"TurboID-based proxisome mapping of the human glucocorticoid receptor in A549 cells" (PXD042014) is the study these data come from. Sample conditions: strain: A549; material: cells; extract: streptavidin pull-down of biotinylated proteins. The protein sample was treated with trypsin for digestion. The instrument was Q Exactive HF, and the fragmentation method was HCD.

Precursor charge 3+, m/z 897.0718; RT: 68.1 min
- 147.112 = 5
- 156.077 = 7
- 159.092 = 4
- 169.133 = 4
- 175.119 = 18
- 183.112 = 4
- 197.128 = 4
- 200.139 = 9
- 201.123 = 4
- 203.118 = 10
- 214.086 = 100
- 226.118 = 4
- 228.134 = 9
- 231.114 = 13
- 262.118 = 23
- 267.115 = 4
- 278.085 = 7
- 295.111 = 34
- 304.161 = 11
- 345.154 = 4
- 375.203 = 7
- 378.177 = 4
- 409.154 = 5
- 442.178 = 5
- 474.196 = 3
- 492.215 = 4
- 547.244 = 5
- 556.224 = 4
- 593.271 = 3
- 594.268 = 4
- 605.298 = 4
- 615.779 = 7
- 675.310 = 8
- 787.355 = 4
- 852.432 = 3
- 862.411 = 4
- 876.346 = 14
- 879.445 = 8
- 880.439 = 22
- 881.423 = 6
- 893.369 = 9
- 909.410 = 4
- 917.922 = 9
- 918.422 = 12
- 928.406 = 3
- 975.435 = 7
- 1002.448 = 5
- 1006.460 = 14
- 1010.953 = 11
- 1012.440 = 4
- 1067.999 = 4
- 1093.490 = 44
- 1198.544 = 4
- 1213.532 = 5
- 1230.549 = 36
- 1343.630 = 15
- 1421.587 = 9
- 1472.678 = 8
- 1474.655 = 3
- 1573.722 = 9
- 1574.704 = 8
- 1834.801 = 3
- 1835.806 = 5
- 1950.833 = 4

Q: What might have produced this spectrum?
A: FM[+15.9949]FNIADGGFTELHSLW[+31.9898]QNEER
P(correct): 0.90

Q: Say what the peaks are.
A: y_1 = 175.12 | y_2 = 304.16 | y_4 = 547.24 | y_5 = 675.31 | y_6 = 893.37 | y_7 = 1006.46 | y_8 = 1093.49 | y_9 = 1230.55 | y_9^2 = 615.78 | y_10 = 1343.63 | y_11 = 1472.68 | y_12 = 1573.72 | y_15^2 = 917.92 | y_16^2 = 975.44 | y_17^2 = 1010.95 | b_2 = 295.11 | b_3 = 442.18 | b_4 = 556.22 | y_6-NH3 = 876.35 | y_9-NH3 = 1213.53 | y_15-NH3^2 = 909.41 | y_17-NH3^2 = 1002.45 | b_2-CH4SO = 231.11 | a_2 = 267.12 | internal SL-H2O = 183.11 | internal NI-CO = 200.14 | internal SL = 201.12 | internal NI = 228.13 | internal FN = 262.12 | internal FNI = 375.20 | internal M[+15.9949]FN = 409.15 | imm(W) = 159.09 | y_15^2 isotope = 918.42

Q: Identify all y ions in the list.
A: y1, y2, y4, y5, y6, y7, y8, y9, y10, y11, y12, y15, y16 and y17.

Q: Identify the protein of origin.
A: Chromodomain-helicase-DNA-binding protein 4 (CHD4, Q14839), residues 1696 to 1717.